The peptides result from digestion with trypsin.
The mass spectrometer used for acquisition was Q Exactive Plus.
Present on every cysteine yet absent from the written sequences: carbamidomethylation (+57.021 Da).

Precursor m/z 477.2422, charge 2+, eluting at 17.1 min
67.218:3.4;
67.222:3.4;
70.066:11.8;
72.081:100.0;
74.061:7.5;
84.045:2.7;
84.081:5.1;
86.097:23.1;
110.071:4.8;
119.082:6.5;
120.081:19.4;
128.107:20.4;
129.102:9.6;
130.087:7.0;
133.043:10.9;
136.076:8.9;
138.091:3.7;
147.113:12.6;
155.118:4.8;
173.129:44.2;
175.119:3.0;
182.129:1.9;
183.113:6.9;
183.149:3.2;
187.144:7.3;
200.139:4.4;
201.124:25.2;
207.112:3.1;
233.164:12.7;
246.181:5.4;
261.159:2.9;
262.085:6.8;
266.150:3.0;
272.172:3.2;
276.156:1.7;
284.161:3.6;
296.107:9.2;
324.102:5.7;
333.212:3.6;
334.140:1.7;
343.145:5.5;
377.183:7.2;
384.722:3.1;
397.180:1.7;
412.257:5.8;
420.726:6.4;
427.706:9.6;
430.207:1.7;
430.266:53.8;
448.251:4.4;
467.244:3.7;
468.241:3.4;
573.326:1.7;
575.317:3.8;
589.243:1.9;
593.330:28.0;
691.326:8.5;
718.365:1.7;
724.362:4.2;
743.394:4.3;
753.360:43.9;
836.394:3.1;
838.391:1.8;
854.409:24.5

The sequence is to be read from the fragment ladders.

At charge 2+, a precursor m/z of 477.2422 gives a neutral mass of 952.470 Da.

From the C-terminus, the y series, with water plus one proton (19.018) as its origin:
y1 147.113: +128.095 = K
y2 246.181: +99.068 = V
y3 333.212: +87.031 = S
y4 430.266: +97.054 = P
y5 593.330: +163.064 = Y
y6 753.360: +160.030 = C(+57.02)
y7 854.409: +101.049 = T
Step from the last y ion to MH+: 99.07 = V

The matching sequence is VTCYPSVK, which has a calculated mass of 952.469 Da.

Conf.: 99%
Labelled peaks: P immonium at 70.066, V immonium at 72.081, T immonium at 74.061, K-NH3 immonium at 84.081, y1-H2O at 129.102, y1-NH3 at 130.087, C(cam) immonium at 133.043, Y immonium at 136.076, y1 at 147.113, a2 at 173.129, b2-H2O at 183.113, b2 at 201.124, y2 at 246.181, int(TC) at 262.085, int(PSV-H2O) at 266.150, int(PSV) at 284.161, int(CY-CO) at 296.107, int(CY) at 324.102, y3 at 333.212, b3-H2O at 343.145, y6^2+ at 377.183, y4-H2O at 412.257, y7^2+ at 427.706, y4 at 430.266, parent-H2O^2+ at 468.241, y5-H2O at 575.317, y5 at 593.330, y6 at 753.360, y7-H2O at 836.394, y7 at 854.409